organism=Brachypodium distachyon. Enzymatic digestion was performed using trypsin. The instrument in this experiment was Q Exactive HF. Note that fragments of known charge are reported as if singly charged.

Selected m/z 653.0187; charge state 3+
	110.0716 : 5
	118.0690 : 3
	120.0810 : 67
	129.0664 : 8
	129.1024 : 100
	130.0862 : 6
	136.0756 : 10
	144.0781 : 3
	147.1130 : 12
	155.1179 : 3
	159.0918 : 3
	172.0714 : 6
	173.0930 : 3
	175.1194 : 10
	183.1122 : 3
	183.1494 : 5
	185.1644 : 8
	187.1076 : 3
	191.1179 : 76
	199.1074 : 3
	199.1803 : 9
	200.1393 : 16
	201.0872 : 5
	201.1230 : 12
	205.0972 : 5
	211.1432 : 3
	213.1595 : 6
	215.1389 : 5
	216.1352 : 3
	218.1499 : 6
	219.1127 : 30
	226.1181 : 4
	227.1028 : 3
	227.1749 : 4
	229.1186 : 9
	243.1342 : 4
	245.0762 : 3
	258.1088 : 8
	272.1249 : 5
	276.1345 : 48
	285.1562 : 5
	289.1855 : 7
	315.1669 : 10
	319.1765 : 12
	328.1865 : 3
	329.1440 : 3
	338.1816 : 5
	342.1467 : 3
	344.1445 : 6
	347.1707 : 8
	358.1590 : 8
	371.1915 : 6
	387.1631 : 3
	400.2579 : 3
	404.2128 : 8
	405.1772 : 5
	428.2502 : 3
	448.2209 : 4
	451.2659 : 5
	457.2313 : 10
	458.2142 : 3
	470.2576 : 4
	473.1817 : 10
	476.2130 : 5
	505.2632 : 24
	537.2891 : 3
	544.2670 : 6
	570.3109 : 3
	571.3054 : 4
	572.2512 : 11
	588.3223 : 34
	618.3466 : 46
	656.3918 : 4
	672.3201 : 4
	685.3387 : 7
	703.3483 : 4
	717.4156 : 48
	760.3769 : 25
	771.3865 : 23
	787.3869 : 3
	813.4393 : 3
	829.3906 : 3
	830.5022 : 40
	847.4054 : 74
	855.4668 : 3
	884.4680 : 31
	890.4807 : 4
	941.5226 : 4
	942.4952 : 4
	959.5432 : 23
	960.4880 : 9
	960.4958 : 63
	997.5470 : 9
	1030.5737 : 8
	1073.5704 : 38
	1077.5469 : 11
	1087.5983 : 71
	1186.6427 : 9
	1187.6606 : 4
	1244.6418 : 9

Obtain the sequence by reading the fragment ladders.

Precursor m/z 653.0187, charge 3+, neutral mass 1956.034 Da.

Beginning at water plus a proton (19.018), read the y ions from the C-terminus:
y1 175.1194: +156.1016 = R
y2 338.1816: +163.0622 = Y
y3 451.2659: +113.0843 = L/I
y4 588.3223: +137.0564 = H
y5 703.3483: +115.0260 = D
y6 760.3769: +57.0286 = G
y7 847.4054: +87.0285 = S
y8 960.4880: +113.0826 = L/I
y9 1073.5704: +113.0824 = L/I
y10 1186.6427: +113.0723 = L/I
From the final y ion to the whole peptide (MH+): 770.40 = an open gap

For the b series, read from the N-terminus and start from a proton (1.007):
b2 200.1393: +199.1320 = a gap that could be A + K
b3 315.1669: +115.0276 = D
b4 428.2502: +113.0833 = L/I
b6 672.3201: +244.0699 = a gap that could be D + E, or M(+15.99) + P
b7 771.3865: +99.0664 = V
b8 884.4680: +113.0815 = L/I
b9 997.5470: +113.0790 = L/I

Reading, N- to C-terminus: [199.1320]DL[244.0699]VLLLSGDHLYR (unresolved stretches are given as masses). Any L could be I.

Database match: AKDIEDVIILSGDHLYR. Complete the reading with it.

199.1320: AK, 199.132 by calculation
244.0699: ED, 244.070 by calculation
Total: 1956.032 Da calculated, 1956.034 Da from the precursor.

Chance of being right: 99%
Fragment annotation: imm H 110.0716; imm Y 136.0756; y1 175.1194; b2-NH3 183.1122; b2 200.1393; b3 315.1669; int. DVI 328.1865; y2 338.1816; int. EDV 344.1445; int. DIE 358.1590; a4 400.2579; b4 428.2502; y3 451.2659; int. IEDV 457.2313; y9++ 537.2891; y4-H2O 570.3109; y4-NH3 571.3054; y4 588.3223; b6 672.3201; y5-H2O 685.3387; y5 703.3483; y6 760.3769; b7 771.3865; y14-NH3++ 813.4393; y7-H2O 829.3906; y7 847.4054; b8 884.4680; y8 960.4880; b9 997.5470; y9 1073.5704; y10 1186.6427